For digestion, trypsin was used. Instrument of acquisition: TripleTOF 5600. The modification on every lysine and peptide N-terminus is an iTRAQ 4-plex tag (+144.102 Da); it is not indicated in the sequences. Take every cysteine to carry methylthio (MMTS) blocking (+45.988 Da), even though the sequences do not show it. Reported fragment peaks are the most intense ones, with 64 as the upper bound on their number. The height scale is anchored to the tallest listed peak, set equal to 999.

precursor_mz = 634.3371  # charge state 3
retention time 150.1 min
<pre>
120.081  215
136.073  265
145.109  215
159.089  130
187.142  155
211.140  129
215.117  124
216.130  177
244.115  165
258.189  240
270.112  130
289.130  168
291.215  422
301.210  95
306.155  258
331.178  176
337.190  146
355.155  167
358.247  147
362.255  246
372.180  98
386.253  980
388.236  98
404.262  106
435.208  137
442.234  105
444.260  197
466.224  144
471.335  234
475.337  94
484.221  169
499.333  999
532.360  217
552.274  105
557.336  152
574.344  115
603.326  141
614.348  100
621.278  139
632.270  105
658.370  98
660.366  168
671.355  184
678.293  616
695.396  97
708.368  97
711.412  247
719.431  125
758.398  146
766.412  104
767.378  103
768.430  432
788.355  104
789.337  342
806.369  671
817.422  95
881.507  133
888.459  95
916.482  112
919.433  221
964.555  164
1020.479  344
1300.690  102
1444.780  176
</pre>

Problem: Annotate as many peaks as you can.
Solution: 145.109 -> tag ion | 159.089 -> Imm-W | 258.189 -> b1 | 289.130 -> y2-NH3 | 306.155 -> y2 | 358.247 -> a2 | 386.253 -> b2 | 435.208 -> y3 | 471.335 -> a3 | 499.333 -> b3 | 621.278 -> y4 | 678.293 -> y5 | 711.412 -> b5 | 758.398 -> y13++ | 768.430 -> b6 | 788.355 -> y6-H2O | 789.337 -> y6-NH3 | 806.369 -> y6 | 881.507 -> b7 | 919.433 -> y7 | 964.555 -> b8-H2O | 1020.479 -> y8

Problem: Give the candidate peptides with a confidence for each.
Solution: LQIPDGLTLQGWEMR 0.99

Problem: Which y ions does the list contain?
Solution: y2, y3, y4, y5, y6, y7, y8 and y13.

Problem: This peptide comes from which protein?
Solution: Hsp20/alpha crystallin family protein (DN052_02620, A0A2W1K5L3), residues 105 to 119.